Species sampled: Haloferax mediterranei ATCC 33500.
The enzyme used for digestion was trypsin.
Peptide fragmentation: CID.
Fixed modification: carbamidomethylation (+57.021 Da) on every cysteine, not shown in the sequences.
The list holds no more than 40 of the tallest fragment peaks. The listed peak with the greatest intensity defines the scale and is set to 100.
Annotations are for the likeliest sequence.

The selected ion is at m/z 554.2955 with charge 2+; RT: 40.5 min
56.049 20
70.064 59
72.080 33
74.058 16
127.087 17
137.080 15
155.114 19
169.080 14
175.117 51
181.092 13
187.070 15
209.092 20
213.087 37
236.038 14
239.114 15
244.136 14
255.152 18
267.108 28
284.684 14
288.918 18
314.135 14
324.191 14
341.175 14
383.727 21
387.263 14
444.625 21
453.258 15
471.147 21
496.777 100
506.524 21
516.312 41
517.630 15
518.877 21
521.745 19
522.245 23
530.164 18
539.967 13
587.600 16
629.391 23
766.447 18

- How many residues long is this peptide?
  The peptide is 9 residues long.

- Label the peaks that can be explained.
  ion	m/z
y8^2+	496.777
imm(P)	70.064
y1	175.117
y4	516.312
b2	213.087
imm(V)	72.080
internal EH	267.108
y5	629.391
y6^2+	383.727
y6	766.447
y3	387.263
a3	314.135

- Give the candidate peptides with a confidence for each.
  {"DPEHIELVR": "almost certain"}

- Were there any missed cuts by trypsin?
  No, none.

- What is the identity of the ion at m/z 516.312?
  That's y4 at m/z 516.312, in other words the last 4 residues (ELVR), charge 1+.